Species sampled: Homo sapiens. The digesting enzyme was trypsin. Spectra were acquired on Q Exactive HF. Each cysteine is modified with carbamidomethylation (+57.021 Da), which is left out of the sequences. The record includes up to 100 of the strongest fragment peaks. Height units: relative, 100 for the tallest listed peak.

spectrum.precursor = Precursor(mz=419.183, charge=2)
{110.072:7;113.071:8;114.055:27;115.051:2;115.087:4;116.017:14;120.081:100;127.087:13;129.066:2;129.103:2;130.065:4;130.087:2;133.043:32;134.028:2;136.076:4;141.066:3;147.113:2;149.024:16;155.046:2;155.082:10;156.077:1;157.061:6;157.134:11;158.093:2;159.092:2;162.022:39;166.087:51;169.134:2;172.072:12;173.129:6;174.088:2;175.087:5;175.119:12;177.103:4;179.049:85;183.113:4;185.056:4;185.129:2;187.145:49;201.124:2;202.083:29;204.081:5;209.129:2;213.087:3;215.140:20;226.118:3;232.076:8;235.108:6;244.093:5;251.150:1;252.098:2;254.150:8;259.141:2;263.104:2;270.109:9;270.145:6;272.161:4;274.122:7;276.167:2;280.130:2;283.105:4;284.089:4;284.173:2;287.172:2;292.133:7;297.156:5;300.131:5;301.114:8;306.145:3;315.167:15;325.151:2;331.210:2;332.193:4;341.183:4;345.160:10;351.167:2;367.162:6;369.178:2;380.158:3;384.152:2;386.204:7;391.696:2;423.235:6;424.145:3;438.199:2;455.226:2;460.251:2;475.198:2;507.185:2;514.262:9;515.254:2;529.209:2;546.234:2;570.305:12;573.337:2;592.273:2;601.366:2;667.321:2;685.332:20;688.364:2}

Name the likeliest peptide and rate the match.
SNLCALC
How sure: probable, 95%
Alternative assignments: n/a

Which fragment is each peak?
133.04 (immonium C(cam)) | 174.09 (a2+) | 179.05 (y1+) | 185.06 (b2-NH3+) | 202.08 (b2+) | 274.12 (y2-H2O+) | 287.17 (a3+) | 292.13 (y2+) | 297.16 (b3-H2O+) | 315.17 (b3+) | 345.16 (y3-H2O+) | 475.20 (b4+) | 529.21 (b5-NH3+) | 546.23 (b5+)

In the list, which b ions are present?
b2, b3, b4 and b5.

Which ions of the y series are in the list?
y1 and y2.

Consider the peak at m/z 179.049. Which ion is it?
Assignment for m/z 179.049: y1+, i.e. the last residue (C), charge 1+.